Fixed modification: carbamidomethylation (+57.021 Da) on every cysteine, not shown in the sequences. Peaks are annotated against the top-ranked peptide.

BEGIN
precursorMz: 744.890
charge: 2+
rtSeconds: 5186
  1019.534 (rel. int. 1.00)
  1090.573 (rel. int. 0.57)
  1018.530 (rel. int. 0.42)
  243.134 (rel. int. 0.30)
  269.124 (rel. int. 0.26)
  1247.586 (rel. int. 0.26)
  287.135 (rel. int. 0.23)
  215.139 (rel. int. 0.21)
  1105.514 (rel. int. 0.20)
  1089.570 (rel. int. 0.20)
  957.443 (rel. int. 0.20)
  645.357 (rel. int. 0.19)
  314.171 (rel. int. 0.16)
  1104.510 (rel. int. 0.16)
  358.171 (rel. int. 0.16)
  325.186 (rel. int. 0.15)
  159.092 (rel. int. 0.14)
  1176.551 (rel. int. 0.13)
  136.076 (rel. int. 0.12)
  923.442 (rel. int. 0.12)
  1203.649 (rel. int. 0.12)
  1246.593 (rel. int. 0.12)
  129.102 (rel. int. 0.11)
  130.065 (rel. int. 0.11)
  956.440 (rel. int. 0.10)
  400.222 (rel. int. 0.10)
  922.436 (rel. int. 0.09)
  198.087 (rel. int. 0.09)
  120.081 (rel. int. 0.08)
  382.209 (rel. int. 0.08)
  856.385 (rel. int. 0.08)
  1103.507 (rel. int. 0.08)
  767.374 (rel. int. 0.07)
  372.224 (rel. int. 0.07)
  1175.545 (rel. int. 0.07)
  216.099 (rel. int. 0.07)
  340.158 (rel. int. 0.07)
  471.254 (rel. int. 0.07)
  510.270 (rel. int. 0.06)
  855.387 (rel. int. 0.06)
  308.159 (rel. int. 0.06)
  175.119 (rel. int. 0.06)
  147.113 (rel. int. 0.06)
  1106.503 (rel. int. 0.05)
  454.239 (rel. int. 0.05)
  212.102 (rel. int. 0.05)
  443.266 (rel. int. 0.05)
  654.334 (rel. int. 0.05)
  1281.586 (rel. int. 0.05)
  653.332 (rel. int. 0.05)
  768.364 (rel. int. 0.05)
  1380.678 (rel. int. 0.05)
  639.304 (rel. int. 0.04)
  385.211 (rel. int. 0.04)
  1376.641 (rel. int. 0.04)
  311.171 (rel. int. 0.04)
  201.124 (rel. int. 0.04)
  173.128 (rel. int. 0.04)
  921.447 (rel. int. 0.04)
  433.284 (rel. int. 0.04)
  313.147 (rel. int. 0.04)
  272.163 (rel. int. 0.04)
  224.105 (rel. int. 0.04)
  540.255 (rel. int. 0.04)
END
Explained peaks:
175.12: y1 +R
1018.53: y9
1089.57: y10 +A
216.10: b3 +GAS
287.14: b4 +A
400.22: b5 +I
471.25: b6 +A
198.09: b3-H2O
269.12: b4-H2O
382.21: b5-H2O
372.22: a5
120.08: immonium F
Proposed sequence: GASAIAPENTIAAFR
Match probability: 0.90
Modifications: none | Elemental formula: C65H105N19O21 | Calculated mass: 1487.7732 Da | Explained intensity: 22% | Cleavages seen: 5 of 14 | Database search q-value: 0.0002 | Order taken from the database: G1-S3, P7-F14

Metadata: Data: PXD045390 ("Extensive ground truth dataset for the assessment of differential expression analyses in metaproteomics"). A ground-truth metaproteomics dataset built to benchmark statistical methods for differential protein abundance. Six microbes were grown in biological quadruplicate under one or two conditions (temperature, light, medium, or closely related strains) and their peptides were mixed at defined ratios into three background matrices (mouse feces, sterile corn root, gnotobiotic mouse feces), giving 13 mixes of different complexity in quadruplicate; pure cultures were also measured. The peptides result from digestion with trypsin. The instrument in this experiment was Orbitrap Exploris 480; ions were fragmented by HCD.